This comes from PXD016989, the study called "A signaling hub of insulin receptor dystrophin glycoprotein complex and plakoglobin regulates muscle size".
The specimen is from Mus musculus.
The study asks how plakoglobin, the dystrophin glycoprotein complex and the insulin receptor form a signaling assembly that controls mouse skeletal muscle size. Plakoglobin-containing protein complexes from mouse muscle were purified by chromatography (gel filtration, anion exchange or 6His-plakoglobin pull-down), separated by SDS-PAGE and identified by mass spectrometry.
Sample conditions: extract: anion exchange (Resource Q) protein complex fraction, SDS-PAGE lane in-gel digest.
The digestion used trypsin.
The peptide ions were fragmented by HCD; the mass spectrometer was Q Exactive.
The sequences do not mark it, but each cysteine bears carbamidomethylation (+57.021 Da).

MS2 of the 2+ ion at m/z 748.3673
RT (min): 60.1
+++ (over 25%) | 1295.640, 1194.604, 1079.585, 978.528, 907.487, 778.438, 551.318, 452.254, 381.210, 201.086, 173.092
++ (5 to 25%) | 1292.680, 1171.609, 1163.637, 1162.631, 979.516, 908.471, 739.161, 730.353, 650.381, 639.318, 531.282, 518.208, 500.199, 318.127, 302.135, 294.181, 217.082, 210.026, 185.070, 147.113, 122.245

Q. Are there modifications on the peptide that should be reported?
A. Modifications to report: none.

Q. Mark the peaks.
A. 201.086: b2, 978.528: y9, 907.487: y8, 173.092: a2, 452.254: y4, 1079.585: y10, 1194.604: y11, 778.438: y7, 1295.640: y12, 381.210: y3, 551.318: y5, 500.199: b5-H2O, 147.113: y1, 518.208: b5, 217.082: int(TD), 639.318: y12-H2O^2, 318.127: int(TDT), 302.135: b3, 650.381: y6, 294.181: y2, 531.282: y10-H2O^2

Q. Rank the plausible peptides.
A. AETDTAEQVVASFK
Conf.: very high
Competing matches: none found

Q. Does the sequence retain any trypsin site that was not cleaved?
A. It has none.

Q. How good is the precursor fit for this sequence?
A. -0.1 ppm, based on a calculated m/z of 748.3674.